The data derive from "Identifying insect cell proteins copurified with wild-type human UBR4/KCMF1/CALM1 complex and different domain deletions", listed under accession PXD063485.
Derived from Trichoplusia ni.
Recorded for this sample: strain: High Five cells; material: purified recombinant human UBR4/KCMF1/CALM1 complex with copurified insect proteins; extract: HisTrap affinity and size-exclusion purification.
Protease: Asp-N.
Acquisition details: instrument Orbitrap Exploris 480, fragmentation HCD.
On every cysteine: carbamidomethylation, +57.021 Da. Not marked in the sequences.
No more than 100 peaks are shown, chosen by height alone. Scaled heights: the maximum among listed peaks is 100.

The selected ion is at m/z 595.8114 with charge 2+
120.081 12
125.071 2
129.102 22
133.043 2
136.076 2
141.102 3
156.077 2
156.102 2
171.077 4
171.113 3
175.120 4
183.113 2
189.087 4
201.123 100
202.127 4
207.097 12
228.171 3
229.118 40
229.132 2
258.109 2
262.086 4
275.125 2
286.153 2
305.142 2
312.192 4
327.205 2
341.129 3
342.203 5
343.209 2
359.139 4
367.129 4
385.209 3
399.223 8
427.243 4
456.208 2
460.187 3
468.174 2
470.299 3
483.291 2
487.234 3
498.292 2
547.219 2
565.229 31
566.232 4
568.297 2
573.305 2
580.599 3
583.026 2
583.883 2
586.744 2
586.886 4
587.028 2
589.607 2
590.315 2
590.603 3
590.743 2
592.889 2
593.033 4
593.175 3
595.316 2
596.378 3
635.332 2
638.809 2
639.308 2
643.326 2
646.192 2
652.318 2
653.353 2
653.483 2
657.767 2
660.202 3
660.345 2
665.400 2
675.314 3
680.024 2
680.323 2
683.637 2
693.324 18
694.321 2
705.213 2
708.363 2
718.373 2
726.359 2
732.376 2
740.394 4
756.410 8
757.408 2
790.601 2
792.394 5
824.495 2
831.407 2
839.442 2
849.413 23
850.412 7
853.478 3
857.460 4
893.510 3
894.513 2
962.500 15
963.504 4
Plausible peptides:
- DILGVKPTCTS (confidence 99%)
Modified residues: only the fixed ones; Chemical formula: C50H87N13O18S; Monoisotopic mass: 1189.6013 Da; Precursor mass error: +5.9 ppm; Bond coverage: 8 of 10; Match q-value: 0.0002; Organism: Trichoplusia ni; Precursor neutral mass: 1189.608 Da
Ion assignments: {"133.043": "immonium C(cam)", "171.113": "int. LG", "189.087": "y2-18", "201.123": "a2", "202.127": "a2 M+1", "207.097": "y2", "228.171": "int. VK", "229.118": "b2", "262.086": "int. TC", "327.205": "int. KPT", "341.129": "int. PTC-18", "342.203": "b3", "343.209": "b3 M+1", "359.139": "int. PTC", "367.129": "y3", "399.223": "b4", "460.187": "int. PTCT", "468.174": "y4", "470.299": "a5", "487.234": "int. KPTC", "498.292": "b5", "547.219": "y5-18", "565.229": "y5", "566.232": "y5 M+1", "675.314": "y6-18", "693.324": "y6", "694.321": "y6 M+1", "792.394": "y7", "824.495": "b8", "831.407": "y8-18", "849.413": "y8", "850.412": "y8 M+1", "962.500": "y9", "963.504": "y9 M+1"}